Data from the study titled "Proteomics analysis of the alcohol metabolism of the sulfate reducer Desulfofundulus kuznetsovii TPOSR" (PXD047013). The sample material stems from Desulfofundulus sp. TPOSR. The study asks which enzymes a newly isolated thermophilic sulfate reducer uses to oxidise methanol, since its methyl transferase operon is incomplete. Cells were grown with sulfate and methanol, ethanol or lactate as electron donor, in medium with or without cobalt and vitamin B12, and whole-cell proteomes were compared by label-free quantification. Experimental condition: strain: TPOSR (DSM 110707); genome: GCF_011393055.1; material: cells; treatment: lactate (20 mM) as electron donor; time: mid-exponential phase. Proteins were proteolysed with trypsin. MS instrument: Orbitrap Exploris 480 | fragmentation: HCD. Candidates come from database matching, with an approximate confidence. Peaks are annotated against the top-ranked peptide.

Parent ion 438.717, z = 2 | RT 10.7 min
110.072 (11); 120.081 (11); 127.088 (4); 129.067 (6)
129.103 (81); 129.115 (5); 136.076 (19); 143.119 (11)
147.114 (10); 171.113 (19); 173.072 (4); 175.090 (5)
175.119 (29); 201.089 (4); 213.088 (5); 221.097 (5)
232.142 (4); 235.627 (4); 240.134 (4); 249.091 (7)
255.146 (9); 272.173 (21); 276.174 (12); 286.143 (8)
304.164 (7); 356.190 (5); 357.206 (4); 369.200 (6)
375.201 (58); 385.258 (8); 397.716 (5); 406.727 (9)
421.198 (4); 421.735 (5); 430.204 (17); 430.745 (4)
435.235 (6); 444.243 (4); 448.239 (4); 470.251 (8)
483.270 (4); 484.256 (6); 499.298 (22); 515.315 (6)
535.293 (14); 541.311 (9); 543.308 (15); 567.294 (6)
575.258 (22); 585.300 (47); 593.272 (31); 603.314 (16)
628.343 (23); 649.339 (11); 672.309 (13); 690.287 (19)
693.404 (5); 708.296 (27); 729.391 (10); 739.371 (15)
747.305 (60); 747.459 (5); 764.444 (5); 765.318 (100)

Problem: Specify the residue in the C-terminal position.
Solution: Residue: arginine (R).

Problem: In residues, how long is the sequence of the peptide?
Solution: The peptide is 7 residues long.

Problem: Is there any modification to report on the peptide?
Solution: Yes. To be listed: oxidation on M1.

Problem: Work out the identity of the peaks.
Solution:
mz,ion
175.119,y1
272.173,y2
385.258,y3
499.298,y4
628.343,y5
729.391,y6
249.091,b2
255.146,y2-NH3
356.190,y6-H2O++
221.097,a2
430.204,parent-NH3++
129.115,Imm-R

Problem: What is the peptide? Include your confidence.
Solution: M[Oxidation]TENLPR [99%]

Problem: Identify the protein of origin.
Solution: DUF4351 domain-containing protein (SAMN02745219_02160, A0A1M6I080, Desulfofundulus thermosubterraneus), residues 1 to 7.